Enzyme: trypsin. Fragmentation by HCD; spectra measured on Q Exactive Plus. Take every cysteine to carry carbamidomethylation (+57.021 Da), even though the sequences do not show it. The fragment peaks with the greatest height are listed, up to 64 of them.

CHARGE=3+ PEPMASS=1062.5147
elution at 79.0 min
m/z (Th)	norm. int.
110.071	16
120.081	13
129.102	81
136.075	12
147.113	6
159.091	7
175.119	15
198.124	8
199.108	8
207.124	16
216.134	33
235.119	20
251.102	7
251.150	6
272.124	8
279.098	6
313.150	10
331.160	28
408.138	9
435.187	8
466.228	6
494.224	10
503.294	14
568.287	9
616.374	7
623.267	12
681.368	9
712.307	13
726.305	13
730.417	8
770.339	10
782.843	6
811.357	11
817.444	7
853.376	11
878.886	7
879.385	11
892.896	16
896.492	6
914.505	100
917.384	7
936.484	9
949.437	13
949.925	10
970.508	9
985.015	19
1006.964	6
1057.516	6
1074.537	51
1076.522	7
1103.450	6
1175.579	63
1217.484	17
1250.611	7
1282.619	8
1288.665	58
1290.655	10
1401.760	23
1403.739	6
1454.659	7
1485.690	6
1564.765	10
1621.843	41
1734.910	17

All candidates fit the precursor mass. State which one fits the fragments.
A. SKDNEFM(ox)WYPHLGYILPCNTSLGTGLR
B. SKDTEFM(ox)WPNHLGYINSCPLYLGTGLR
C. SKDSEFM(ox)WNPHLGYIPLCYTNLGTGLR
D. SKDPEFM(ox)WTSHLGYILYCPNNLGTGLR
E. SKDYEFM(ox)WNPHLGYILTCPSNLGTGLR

SKDYEFM(ox)WNPHLGYILTCPSNLGTGLR (E).

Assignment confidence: confident
Identified fragments: 110.071: immonium H | 120.081: immonium F | 136.075: immonium Y | 159.091: immonium W | 175.119: y1 | 198.124: b2-H2O | 199.108: b2-NH3 | 207.124: internal PH-CO | 216.134: b2 | 235.119: internal PH | 251.102: internal DY-CO | 251.150: internal HL | 279.098: internal DY | 313.150: b3-H2O | 331.160: b3 | 408.138: internal DYE | 466.228: a4 | 494.224: b4 | 503.294: y5 | 568.287: internal PHLGY | 616.374: y6 | 623.267: b5 | 681.368: internal PHLGYI | 726.305: b11^2 | 730.417: y7 | 770.339: b6 | 782.843: b12^2 | 811.357: b13^2 | 817.444: y8 | 853.376: b7-CH4SO | 892.896: b14^2 | 896.492: y9-H2O | 914.505: y9 | 917.384: b7 | 936.484: y17^2 | 949.437: b15^2 | 985.015: y18^2 | 1057.516: y10-NH3 | 1074.537: y10 | 1103.450: b8 | 1175.579: y11 | 1217.484: b9 | 1288.665: y12 | 1401.760: y13 | 1485.690: y25^2 | 1621.843: y15 | 1734.910: y16